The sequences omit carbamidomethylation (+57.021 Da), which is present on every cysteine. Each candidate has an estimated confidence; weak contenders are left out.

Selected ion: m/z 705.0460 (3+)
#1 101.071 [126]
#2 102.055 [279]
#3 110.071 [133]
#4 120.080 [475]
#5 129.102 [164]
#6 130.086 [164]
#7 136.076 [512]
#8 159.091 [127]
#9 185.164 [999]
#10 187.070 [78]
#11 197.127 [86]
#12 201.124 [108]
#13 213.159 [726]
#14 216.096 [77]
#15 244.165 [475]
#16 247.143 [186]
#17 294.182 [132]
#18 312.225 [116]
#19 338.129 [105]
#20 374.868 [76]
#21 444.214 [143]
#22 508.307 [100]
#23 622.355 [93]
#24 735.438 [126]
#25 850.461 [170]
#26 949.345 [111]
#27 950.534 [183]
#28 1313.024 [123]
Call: VIVFYDGEQIVDINTLFK (confidence 90%)
Elemental formula: C100H153N21O29
Calculated monoisotopic mass: 2112.1143 Da
Bonds covered: 7 of 17
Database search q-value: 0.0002
Protein match: Uncharacterized protein (HMPREF9195_01617, A0AA87NTY4)
Observed mass: 2112.116 Da
Stretches of unproven order: V1-I2, F4-Y5, D6-V11, I13-N14, T15-L16, F17-K18
Assigned peaks: a2 at 185.16 | b2 at 213.16 | imm. Y at 136.08 | imm. F at 120.08 | imm. E at 102.06 | int. VF at 247.14 | y7 at 850.46 | y1-NH3 at 130.09 | y1-H2O at 129.10 | y2 at 294.18 | y6 at 735.44 | imm. Q at 101.07 | b3 at 312.23 | y4 at 508.31 | b5 at 622.36 | int. GE at 187.07 | int. NT at 216.10

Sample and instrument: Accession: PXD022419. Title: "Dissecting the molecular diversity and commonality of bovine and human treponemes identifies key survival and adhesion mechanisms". Experimental condition: material: cell pellet. Proteolysis: trypsin. Recorded on Q Exactive.